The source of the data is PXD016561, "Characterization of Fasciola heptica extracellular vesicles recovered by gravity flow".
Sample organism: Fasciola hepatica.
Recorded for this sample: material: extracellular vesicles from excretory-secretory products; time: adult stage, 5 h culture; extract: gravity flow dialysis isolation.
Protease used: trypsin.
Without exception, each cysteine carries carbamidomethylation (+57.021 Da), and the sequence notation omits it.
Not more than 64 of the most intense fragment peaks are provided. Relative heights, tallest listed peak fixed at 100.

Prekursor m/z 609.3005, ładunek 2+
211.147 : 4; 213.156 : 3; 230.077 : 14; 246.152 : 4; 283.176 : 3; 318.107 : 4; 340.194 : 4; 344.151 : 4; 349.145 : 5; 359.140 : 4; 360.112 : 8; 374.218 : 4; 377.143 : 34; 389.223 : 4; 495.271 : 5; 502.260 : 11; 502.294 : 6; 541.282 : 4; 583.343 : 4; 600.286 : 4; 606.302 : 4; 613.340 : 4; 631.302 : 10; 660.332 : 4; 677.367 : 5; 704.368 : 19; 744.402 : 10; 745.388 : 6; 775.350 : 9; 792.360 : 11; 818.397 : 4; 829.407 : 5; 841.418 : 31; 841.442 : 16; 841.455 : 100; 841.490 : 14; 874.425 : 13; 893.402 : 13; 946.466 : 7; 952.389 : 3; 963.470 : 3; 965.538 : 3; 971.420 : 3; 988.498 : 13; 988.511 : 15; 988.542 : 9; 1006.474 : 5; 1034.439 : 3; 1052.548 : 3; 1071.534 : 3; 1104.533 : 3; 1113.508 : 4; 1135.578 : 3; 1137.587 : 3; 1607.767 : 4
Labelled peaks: [(246.152, "y2 +AR"), (374.218, "y3 +Q"), (744.402, "y6 +LEQ"), (841.455, "y7 +P"), (988.511, "y8 +F"), (230.077, "b2 +ND"), (377.143, "b3 +F"), (359.140, "b3-18"), (360.112, "b3-17"), (349.145, "a3"), (600.286, "p-18^2+")]
ID: NDFPLEQQAR, probability 99%
Mods: none | Calculated mass: 1216.5836 Da | Mass error: +2.3 ppm | Backbone bonds with an ion: 5 of 9 | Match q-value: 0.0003 | Species: Fasciola hepatica | Measured neutral mass: 1216.586 Da | Stretches of unproven order: N1-D2, L5-Q7, A9-R10